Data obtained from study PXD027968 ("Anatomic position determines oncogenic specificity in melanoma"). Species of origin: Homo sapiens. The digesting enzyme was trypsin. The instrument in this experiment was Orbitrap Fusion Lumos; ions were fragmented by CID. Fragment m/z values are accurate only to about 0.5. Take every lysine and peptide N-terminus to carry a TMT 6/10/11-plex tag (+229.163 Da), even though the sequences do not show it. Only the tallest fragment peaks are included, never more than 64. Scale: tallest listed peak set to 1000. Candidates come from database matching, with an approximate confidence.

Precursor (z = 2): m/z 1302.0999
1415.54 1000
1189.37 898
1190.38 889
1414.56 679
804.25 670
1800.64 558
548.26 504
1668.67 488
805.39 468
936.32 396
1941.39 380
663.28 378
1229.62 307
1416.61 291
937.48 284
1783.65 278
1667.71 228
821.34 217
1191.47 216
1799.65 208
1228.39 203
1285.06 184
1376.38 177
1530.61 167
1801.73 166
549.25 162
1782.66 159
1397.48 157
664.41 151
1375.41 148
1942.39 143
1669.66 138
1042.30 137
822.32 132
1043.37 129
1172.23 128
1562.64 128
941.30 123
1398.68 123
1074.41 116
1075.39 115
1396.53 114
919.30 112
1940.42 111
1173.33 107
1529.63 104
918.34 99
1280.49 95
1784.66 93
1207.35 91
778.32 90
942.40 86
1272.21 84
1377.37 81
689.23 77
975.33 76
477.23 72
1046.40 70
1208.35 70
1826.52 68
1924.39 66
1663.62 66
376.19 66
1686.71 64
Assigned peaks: 376.19 y1; 477.23 y2; 548.26 y3; 549.25 y3 isotope; 663.28 y4; 664.41 y4 isotope; 689.23 b4; 778.32 y5; 804.25 b5; 918.34 b6; 941.30 y6; 942.40 y6 isotope; 975.33 b7; 1042.30 y7 or y17++; 1046.40 a8; 1074.41 b8; 1189.37 b9; 1228.39 b10-H2O or y8; 1375.41 b11; 1396.53 y10-H2O; 1397.48 y10-NH3; 1398.68 y10-NH3 isotope; 1414.56 y10; 1529.63 y11; 1667.71 y13-H2O; 1668.67 y13-NH3; 1669.66 y13-NH3 isotope; 1782.66 y14-NH3; 1799.65 y14
Possible peptides:
  QYAN[-17.0265]DNGVDGEWTYDDATK: less likely, 30%
  Q[-17.0265]YANDNGVDGEWTYDDATK: less likely, 30%
  QYANDN[-17.0265]GVDGEWTYDDATK: less likely, 15%
  another sequence or form: less likely, 25%
The site of the modification is ambiguous.